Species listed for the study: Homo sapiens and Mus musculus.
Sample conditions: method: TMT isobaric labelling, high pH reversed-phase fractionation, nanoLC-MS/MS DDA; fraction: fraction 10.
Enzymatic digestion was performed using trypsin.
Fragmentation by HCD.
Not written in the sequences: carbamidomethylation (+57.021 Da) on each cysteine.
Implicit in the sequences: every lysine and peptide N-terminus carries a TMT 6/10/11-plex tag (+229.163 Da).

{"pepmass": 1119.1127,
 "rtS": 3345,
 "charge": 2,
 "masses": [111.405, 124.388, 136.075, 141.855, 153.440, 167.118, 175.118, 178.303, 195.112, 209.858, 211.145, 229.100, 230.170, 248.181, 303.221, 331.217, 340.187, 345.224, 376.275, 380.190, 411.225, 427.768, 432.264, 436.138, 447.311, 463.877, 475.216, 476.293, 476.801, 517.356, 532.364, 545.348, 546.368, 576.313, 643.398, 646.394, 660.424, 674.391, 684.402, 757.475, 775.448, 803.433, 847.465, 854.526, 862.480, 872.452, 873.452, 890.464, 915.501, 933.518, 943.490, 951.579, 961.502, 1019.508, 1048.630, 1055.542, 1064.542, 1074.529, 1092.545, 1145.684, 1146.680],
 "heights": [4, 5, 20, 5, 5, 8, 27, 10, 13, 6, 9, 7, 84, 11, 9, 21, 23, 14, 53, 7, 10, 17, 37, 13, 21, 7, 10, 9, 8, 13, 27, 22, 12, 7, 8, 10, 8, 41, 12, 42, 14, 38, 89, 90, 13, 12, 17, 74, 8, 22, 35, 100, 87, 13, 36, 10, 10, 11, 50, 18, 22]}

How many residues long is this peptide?
Residues: 17.

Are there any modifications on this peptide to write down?
No reportable modification.

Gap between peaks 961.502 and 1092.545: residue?
The spacing comes out at 131.043. That corresponds to methionine (M), residue mass 131.040.

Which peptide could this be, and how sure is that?
TTIEESAMPPPPPQGVK [99%]

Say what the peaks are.
int. PP-CO	167.118
int. PP	195.112
int. MP	229.100
whole tag	230.170
a1	303.221
b1	331.217
y1	376.275
int. PPQG	380.190
b2	432.264
a3	517.356
y3	532.364
b3	545.348
int. PPPQGV	576.313
y4-NH3	643.398
a4	646.394
y4	660.424
b4	674.391
y5	757.475
b5	803.433
y6	854.526
b6-H2O	872.452
b6	890.464
b7-H2O	943.490
y7	951.579
b7	961.502
y8	1048.630
a8	1064.542
b8-H2O	1074.529
b8	1092.545
y9	1145.684
y9 13C	1146.680

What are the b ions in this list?
b1, b2, b3, b4, b5, b6, b7 and b8.

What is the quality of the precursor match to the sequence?
That is an error of -3.2 ppm, since the calculated m/z is 1119.1162.

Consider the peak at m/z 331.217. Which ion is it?
The peak at m/z 331.217 comes from b1, that is, the first residue (T), charge 1+.